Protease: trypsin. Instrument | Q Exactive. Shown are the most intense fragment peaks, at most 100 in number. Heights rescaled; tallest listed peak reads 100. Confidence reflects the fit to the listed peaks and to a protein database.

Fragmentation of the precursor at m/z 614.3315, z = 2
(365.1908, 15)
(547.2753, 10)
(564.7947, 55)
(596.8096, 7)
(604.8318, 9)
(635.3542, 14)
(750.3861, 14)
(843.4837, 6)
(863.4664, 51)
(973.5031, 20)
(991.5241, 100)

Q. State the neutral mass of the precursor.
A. Applying (m/z − 1.00728) × 2 yields 1226.648 Da.

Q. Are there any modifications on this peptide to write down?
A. No, none.

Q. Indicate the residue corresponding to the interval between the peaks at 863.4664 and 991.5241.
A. The difference is 128.0577, which corresponds to glutamine (Q), residue mass 128.0586.

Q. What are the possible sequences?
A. VHQLDFALER
P(correct): 0.99

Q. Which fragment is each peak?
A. b3 365.1908, y9++ 564.7947, y5 635.3542, y6 750.3861, y7 863.4664, y8 991.5241

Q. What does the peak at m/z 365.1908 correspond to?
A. At m/z 365.1908: b3, corresponding to the first 3 residues (VHQ), charge 1+.